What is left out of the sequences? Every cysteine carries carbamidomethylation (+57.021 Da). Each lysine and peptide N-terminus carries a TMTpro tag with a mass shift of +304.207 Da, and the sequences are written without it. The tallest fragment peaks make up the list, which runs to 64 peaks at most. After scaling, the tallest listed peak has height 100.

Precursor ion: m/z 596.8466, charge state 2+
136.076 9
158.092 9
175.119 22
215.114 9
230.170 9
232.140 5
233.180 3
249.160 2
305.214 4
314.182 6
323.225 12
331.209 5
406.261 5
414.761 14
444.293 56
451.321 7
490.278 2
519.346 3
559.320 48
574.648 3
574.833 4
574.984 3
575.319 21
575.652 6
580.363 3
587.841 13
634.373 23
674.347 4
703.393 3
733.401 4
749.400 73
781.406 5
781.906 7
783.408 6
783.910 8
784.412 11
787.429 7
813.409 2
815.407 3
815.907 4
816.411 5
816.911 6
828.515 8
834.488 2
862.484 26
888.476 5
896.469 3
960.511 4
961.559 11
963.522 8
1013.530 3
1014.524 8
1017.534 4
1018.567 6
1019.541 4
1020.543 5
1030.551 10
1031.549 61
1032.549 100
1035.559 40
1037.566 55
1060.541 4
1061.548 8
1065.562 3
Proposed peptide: TLDDIVGR
Confidence: very strong
Could also be: nothing close
Chemical formula: C45[13C]7H90N12[15N]2O17 | Calculated mass: 1191.6784 Da | Explained intensity: 40% | Protein: Dystonin (Dst, Q91ZU6) | Species: Mus musculus | Measured neutral mass: 1191.679 Da
Peak annotations: y1-NH3 at 158.09; y1 at 175.12; y2-NH3 at 215.11; y2 at 232.14; tag ion at 305.21; y3-NH3 at 314.18; y3 at 331.21; b1 at 406.26; y4 at 444.29; b2 at 519.35; y5 at 559.32; precursor-H2O++ at 587.84; b3 at 634.37; y6 at 674.35; b4 at 749.40; y7 at 787.43; a5 at 834.49; b5 at 862.48; b6 at 961.56; b7 at 1018.57

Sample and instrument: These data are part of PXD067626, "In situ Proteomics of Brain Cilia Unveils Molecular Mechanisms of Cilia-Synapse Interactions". Source organism: Mus musculus. Sample details: extract: streptavidin-enriched biotinylated proteins; fraction: fraction 4. Protein digestion was performed with trypsin. Method used for fragmentation: HCD.